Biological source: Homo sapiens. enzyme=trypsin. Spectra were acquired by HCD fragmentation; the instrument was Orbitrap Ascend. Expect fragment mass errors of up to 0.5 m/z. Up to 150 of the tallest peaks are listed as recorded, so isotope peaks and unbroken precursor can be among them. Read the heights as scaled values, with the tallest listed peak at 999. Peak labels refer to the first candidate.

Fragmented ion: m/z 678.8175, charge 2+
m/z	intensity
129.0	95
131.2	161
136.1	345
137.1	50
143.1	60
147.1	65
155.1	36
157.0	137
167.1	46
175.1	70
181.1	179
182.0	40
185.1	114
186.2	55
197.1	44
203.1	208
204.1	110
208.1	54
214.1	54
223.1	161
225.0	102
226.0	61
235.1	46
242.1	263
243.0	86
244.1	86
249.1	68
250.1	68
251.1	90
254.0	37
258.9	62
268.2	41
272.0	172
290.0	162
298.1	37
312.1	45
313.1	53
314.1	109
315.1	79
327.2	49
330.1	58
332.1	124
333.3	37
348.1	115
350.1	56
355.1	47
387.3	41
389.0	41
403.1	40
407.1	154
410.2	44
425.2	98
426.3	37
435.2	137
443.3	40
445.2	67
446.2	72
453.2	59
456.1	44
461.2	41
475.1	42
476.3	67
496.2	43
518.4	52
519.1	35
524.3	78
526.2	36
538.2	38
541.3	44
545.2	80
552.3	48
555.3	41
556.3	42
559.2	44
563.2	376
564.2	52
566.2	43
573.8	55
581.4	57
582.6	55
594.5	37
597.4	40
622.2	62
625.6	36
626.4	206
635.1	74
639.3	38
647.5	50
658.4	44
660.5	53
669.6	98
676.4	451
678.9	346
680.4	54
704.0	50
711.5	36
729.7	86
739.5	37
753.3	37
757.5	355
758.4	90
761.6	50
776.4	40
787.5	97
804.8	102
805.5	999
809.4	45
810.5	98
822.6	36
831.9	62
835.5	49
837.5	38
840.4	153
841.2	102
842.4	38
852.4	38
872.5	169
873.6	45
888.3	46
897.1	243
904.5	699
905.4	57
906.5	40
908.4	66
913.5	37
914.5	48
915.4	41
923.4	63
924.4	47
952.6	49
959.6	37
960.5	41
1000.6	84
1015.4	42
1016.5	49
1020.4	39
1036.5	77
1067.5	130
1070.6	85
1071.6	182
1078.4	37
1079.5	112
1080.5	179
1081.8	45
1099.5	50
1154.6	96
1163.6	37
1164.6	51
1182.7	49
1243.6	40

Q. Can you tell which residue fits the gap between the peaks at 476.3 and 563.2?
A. Measured gap 86.9 versus residue mass 87.0: a match to serine (S).

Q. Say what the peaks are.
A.
y2: 348.1
y3: 476.3
y4: 563.2
y5: 676.4
y6: 805.5
y7: 904.5
y8: 1067.5
y9: 1154.6
b2: 203.1
b3: 290.0
b4: 453.2
b5: 552.3
y1-18: 167.1
y4-18: 545.2
b3-18: 272.0
b4-18: 435.2
b7-18: 776.4
a2: 175.1
a4: 425.2
y1 or b2-18: 185.1
prec-18^2: 669.6
immonium Y: 136.1
y4 M+1: 564.2
y7 M+1: 905.4

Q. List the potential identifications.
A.
  SDSYVELSQYR[+10.0083], probability 0.99

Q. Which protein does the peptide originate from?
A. Nuclear cap-binding protein subunit 2 (NCBP2, P52298), residues 11 to 21.

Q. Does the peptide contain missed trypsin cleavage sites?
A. Zero.

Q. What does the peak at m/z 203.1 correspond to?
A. The ion b2 accounts for m/z 203.1: the first 2 residues (SD), charge 1+.

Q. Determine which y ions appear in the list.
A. y2, y3, y4, y5, y6, y7, y8 and y9.